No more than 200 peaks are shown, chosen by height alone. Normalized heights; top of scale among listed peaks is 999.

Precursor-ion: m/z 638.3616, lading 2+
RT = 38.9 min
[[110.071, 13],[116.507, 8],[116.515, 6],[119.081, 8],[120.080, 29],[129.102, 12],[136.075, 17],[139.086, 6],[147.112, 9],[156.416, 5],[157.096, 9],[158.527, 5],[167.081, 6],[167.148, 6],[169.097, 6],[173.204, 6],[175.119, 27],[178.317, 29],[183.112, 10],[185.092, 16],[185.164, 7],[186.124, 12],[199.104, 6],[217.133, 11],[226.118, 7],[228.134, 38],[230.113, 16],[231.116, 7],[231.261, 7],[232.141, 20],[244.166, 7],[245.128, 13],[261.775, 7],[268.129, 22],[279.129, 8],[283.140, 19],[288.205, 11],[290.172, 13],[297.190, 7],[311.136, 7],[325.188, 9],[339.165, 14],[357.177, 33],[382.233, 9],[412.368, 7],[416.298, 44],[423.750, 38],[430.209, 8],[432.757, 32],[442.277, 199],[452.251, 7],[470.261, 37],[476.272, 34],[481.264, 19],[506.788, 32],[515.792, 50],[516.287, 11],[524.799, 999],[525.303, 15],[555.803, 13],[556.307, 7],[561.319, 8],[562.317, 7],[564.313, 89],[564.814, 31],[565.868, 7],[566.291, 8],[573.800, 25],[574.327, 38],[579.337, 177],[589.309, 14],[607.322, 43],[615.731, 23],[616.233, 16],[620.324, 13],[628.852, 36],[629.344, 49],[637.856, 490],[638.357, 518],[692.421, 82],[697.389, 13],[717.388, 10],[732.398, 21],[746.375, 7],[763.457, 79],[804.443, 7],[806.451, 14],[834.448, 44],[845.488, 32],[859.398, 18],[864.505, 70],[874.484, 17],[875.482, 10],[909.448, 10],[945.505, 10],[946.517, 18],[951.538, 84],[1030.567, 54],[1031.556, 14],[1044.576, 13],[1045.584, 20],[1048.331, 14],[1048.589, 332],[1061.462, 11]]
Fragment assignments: 110.071 is Imm-H | 129.102 is int GV-28 | 157.096 is int GV | 167.081 is int PS-18 | 175.119 is y(1) | 185.092 is int PS | 228.134 is b(3) | 232.141 is y(2) | 297.190 is a(4) | 325.188 is b(4) | 357.177 is int PSTA | 382.233 is y(7)(2+) | 423.750 is y(8)-18(2+) | 432.757 is y(8)(2+) | 442.277 is y(4) | 470.261 is int PSTAI | 476.272 is y(9)(2+) | 515.792 is y(10)-18(2+) | 516.287 is y(10)-17(2+) | 524.799 is y(10)(2+) | 525.303 is y(10)(2+) M+1 | 566.291 is b(7)-18 | 574.327 is y(11)(2+) | 579.337 is y(5) | 607.322 is int PSTAIH | 692.421 is y(6) | 697.389 is b(8) | 763.457 is y(7) | 806.451 is a(9) | 834.448 is b(9) | 864.505 is y(8) | 951.538 is y(9) | 1031.556 is y(10)-17 | 1044.576 is b(11) | 1048.589 is y(10)
Sequences that fit:
1) AGVPSTAIHPIGR: 99%
PTMs: none
Calculated mass: 1274.7095 Da
Cleavages seen: 10 of 12
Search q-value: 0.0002
Stretches of unproven order: A1-G2, P10-I11

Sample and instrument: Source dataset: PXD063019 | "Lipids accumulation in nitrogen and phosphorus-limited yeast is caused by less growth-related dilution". Organisms in this study: Yarrowia lipolytica and Rhodotorula toruloides. Digested with trypsin. Fragmentation was carried out by HCD.